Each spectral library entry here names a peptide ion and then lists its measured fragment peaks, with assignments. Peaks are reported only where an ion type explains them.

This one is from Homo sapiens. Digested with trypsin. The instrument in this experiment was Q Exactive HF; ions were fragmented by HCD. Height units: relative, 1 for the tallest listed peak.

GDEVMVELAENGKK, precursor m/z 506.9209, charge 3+
203.121: 1.00 <internal VM-CO>
888.479: 0.94 <y8>
173.056: 0.87 <b2>
646.352: 0.64 <y6>
759.435: 0.62 <y7>
231.116: 0.55 <internal VM>
229.118: 0.49 <internal EV>
145.061: 0.43 <a2>
987.545: 0.42 <y9>
201.124: 0.42 <internal EV-CO>
302.098: 0.36 <b3>
360.159: 0.29 <internal EVM>
575.317: 0.26 <y5>
129.102: 0.26 <y1-H2O>
559.798: 0.23 <y10++>
494.278: 0.20 <y9++>
446.271: 0.18 <y4>
435.738: 0.18 <y8-H2O++>
870.464: 0.14 <y8-H2O>
342.148: 0.13 <internal EVM-H2O>
332.230: 0.12 <y3>
444.742: 0.12 <y8++>
147.113: 0.12 <y1>
871.454: 0.12 <y8-NH3>
1119.575: 0.11 <y10 13C>
245.077: 0.11 <internal DE>
217.082: 0.11 <internal DE-CO>
1118.582: 0.11 <y10>
284.089: 0.09 <b3-H2O>
609.331: 0.07 <y11++>
211.107: 0.06 <internal EV-H2O>
401.166: 0.06 <b4>
130.086: 0.05 <y1-NH3>
742.409: 0.05 <y7-NH3>
342.200: 0.05 <internal VEL>
323.680: 0.05 <y6++>
459.228: 0.05 <internal EVMV>
373.173: 0.05 <a4>
274.103: 0.05 <a3>
Confidence: high, 99%

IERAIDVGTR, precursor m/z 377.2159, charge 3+
333.187: 1.00 <y3>
432.256: 0.87 <y4>
470.272: 0.50 <b4>
175.119: 0.33 <y1>
698.380: 0.32 <b6>
102.055: 0.29 <E immonium>
191.118: 0.25 <b3-H2O++>
670.387: 0.13 <a6>
158.092: 0.11 <y1-NH3>
316.160: 0.10 <y3-NH3>
216.632: 0.06 <y4++>
259.139: 0.06 <y2-NH3>
276.167: 0.05 <y2>
272.124: 0.05 <internal DVG>
415.231: 0.05 <y4-NH3>
660.360: 0.04 <y6>
315.177: 0.04 <y3-H2O>
642.355: 0.04 <y6-H2O>
159.076: 0.03 <internal GT>
112.087: 0.03 <R-NH3 immonium>
157.109: 0.02 <y1-H2O>
Confidence: high, 99%

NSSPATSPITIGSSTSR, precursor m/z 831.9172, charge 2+
1018.553: 1.00 <y10>
1374.723: 0.49 <y14>
1105.584: 0.42 <y11>
1206.629: 0.40 <y12>
202.082: 0.37 <b2>
594.284: 0.34 <y6>
808.412: 0.22 <y8>
687.863: 0.19 <y14++>
169.097: 0.13 <internal PA>
1277.656: 0.12 <y13>
252.135: 0.12 <internal PAT-H2O>
357.178: 0.11 <internal SPAT>
271.104: 0.11 <b3-H2O>
678.858: 0.10 <y14-H2O++>
270.145: 0.10 <internal PAT>
238.118: 0.08 <internal SPA-H2O>
707.364: 0.08 <y7>
256.131: 0.07 <internal SPA>
184.071: 0.06 <b2-H2O>
185.092: 0.06 <internal SP>
185.056: 0.05 <b2-NH3>
289.115: 0.05 <b3>
175.119: 0.04 <y1>
141.102: 0.04 <internal PA-CO>
174.089: 0.03 <a2>
Confidence: high, 99%

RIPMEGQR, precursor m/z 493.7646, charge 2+
175.119: 1.00 <y1>
86.097: 0.99 <L/I immonium>
717.336: 0.95 <y6>
70.066: 0.82 <P immonium>
485.250: 0.82 <p-NH3++>
102.056: 0.62 <E immonium>
627.333: 0.51 <b5>
157.109: 0.46 <y1-H2O>
360.199: 0.42 <y3>
84.045: 0.39 <E-H2O immonium>
112.087: 0.36 <R-NH3 immonium>
242.198: 0.35 <a2>
830.420: 0.31 <y7>
270.192: 0.31 <b2>
158.092: 0.23 <y1-NH3>
812.411: 0.22 <b7>
498.287: 0.16 <b4>
684.349: 0.15 <b6>
101.071: 0.15 <Q immonium>
343.174: 0.14 <y3-NH3>
253.168: 0.12 <b2-NH3>
359.171: 0.12 <y6++>
599.331: 0.10 <a5>
Confidence: high, 99%

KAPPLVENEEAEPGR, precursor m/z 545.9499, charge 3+
329.193: 1.00 <y3>
529.274: 0.77 <y5>
102.055: 0.60 <E immonium>
658.314: 0.43 <y6>
507.328: 0.40 <b5>
175.119: 0.35 <y1>
458.236: 0.32 <y4>
606.396: 0.30 <b6>
312.166: 0.17 <y3-NH3>
200.139: 0.17 <b2>
735.436: 0.15 <b7>
901.395: 0.15 <y8>
589.370: 0.13 <b6-NH3>
407.264: 0.12 <internal PPLV>
165.100: 0.12 <y3++>
787.347: 0.11 <y7>
849.476: 0.07 <b8>
536.308: 0.07 <internal PPLVE>
978.510: 0.07 <b9>
232.141: 0.06 <y2>
Confidence: high, 99%